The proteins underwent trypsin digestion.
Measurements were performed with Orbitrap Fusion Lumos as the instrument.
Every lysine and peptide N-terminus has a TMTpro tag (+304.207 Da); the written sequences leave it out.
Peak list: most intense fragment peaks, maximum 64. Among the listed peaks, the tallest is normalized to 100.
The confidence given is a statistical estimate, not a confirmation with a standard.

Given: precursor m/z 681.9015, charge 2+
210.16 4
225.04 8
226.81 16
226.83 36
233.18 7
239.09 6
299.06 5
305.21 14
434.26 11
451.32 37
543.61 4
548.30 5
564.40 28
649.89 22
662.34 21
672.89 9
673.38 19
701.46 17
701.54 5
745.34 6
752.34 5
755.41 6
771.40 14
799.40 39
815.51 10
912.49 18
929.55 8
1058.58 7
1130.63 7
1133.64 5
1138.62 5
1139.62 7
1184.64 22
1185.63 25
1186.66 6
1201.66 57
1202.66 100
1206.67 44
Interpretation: ENGHVAK
Reliability: 85%
Modified residues: only the fixed ones | Molecular formula: C47[13C]14H101N13[15N]4O17 | Share of listed intensity explained: 20% | Observed mass: 1361.788 Da
Assigned peaks:
210.16 4 ?
225.04 8 ?
226.81 16 ?
226.83 36 ?
233.18 7 ?
239.09 6 ?
299.06 5 ?
305.21 14 tag ion
434.26 11 b(1)
451.32 37 y(1)
543.61 4 ?
548.30 5 b(2)
564.40 28 ?
649.89 22 ?
662.34 21 ?
672.89 9 precursor-18^2
673.38 19 precursor-17^2
701.46 17 ?
701.54 5 ?
745.34 6 ?
752.34 5 ?
755.41 6 ?
771.40 14 ?
799.40 39 ?
815.51 10 y(5)
912.49 18 b(6)
929.55 8 y(6)
1058.58 7 ?
1130.63 7 ?
1133.64 5 ?
1138.62 5 ?
1139.62 7 ?
1184.64 22 ?
1185.63 25 ?
1186.66 6 ?
1201.66 57 ?
1202.66 100 ?
1206.67 44 ?